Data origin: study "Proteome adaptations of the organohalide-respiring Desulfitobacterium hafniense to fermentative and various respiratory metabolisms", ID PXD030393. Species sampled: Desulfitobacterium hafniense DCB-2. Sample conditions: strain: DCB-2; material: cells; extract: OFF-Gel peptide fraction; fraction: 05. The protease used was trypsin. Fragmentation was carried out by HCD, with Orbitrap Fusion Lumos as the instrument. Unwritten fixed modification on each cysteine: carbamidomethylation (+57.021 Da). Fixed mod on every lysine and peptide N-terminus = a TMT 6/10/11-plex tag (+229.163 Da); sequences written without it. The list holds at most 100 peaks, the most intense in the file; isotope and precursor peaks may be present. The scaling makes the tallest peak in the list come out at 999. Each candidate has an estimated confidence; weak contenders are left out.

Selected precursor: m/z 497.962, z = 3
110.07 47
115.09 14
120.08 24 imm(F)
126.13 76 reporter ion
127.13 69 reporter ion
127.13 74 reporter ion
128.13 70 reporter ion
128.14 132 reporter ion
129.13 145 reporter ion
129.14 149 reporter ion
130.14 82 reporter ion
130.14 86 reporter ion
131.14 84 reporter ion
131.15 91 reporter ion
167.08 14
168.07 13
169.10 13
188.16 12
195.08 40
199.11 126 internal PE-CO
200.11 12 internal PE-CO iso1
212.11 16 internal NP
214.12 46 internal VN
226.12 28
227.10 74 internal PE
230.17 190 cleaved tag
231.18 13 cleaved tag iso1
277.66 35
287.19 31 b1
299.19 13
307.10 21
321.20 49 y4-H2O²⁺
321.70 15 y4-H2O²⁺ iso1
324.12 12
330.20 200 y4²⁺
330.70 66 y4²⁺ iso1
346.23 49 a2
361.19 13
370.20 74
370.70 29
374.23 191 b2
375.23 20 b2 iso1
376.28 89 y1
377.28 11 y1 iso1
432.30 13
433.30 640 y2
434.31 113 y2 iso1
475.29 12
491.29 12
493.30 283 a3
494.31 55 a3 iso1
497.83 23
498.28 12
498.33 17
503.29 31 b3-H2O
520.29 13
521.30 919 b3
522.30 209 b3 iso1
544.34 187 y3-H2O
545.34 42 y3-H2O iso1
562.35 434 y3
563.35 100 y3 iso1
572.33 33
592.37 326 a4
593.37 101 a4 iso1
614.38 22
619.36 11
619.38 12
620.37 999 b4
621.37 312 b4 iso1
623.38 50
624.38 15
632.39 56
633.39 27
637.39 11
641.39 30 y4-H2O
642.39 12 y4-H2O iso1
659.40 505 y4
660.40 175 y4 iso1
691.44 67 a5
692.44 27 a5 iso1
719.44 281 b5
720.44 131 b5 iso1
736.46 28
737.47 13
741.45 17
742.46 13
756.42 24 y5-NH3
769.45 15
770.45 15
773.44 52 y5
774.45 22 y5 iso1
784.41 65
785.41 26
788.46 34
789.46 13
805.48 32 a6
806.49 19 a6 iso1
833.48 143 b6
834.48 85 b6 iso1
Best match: GSFVVNPEGK
Estimated probability: 0.99
Modifications: only the fixed ones; Formula: C62[13C]8H112N14[15N]2O19; Matched intensity: 90%; Organism: Desulfitobacterium hafniense; Neutral mass: 1490.864 Da; Order taken from the database: none